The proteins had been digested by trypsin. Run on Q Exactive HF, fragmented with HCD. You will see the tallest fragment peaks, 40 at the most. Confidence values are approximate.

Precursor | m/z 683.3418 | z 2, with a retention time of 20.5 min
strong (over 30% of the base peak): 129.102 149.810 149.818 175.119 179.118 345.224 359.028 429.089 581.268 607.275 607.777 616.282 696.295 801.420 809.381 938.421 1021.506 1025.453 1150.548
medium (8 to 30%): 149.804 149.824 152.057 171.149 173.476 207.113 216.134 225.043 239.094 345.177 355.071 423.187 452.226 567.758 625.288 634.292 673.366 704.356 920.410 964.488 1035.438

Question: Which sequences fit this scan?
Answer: SKEGYQVNDGIR
ID confidence: 99%
Other possibilities: -

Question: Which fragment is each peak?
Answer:
mz,ion
1150.548,y10
1021.506,y9
345.224,y3
175.119,y1
801.420,y7
216.134,b2
345.177,b3
964.488,y8
673.366,y6

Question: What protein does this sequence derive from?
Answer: Translation initiation factor IF-3 (infC, A0A9E6ZS41), residues 2 to 13.